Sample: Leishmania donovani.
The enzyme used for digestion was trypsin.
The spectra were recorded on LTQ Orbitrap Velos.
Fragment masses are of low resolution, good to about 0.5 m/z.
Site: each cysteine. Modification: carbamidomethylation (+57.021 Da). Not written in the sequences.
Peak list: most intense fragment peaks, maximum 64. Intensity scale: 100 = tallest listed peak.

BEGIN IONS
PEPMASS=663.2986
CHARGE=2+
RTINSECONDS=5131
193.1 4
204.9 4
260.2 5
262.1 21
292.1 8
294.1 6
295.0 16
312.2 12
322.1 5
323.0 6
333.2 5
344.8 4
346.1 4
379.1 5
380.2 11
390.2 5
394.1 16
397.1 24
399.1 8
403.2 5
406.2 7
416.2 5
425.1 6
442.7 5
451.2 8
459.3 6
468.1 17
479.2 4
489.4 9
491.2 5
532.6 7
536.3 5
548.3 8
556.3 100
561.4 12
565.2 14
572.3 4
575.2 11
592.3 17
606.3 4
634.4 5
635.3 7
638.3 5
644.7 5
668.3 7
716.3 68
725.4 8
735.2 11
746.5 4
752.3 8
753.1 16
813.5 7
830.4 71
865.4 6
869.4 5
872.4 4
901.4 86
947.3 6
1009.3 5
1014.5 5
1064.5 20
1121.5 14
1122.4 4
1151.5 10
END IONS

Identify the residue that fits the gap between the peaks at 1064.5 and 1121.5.
For a gap of 57.0, the match is glycine (G), with residue mass 57.0.

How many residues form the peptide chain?
The peptide is 11 residues long.

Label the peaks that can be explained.
312.2: y2; 459.3: y3; 556.3: y4; 716.3: y5; 830.4: y6; 901.4: y7; 451.2: y7^2+; 1064.5: y8; 1121.5: y9; 561.4: y9^2+; 262.1: b3; 425.1: b4; 1014.5: b9; 1151.5: b10; 294.1: y2-H2O; 592.3: b6-H2O; 752.3: b7-H2O; 1122.4: y9 13C

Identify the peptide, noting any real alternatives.
GFGYANCPFHR, probability 99%